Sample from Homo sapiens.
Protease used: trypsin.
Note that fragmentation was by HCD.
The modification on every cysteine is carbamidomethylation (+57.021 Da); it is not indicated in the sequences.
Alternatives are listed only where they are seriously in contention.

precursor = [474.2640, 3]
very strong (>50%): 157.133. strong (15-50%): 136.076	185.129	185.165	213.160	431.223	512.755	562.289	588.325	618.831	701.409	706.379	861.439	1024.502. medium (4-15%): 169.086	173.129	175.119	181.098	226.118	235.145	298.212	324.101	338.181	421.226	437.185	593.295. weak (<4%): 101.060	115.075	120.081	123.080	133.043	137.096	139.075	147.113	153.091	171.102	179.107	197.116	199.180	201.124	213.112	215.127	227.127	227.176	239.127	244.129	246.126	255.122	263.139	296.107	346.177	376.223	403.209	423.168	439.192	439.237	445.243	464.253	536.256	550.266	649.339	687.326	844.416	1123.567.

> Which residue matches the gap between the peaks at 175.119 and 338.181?
The step is 163.062; tyrosine (Y) has residue mass 163.063 and matches it.

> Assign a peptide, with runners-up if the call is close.
AILVYCLLHYR
ID confidence: 0.99

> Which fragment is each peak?
157.133: a2
512.755: y7++
185.165: internal LV-CO
185.129: b2
1024.502: y7
861.439: y6
701.409: y5
136.076: imm Y
588.325: y4
618.831: y9++
431.223: y6++
213.160: internal LV
562.289: y8++
338.181: y2
324.101: internal YC
235.145: internal VY-CO
175.119: y1
298.212: b3
437.185: internal YCL
263.139: internal VY
199.180: internal IL-CO
423.168: internal VYC
133.043: imm C(cam)
1123.567: y8
227.176: internal IL
536.256: internal LVYC
296.107: internal YC-CO
376.223: internal LVY
550.266: internal YCLL
844.416: y6-NH3

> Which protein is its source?
Chromodomain-helicase-DNA-binding protein 8 (CHD8, Q9HCK8), residues 1485 to 1495.

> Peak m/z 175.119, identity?
m/z 175.119 represents y1, namely the last residue (R), charge 1+.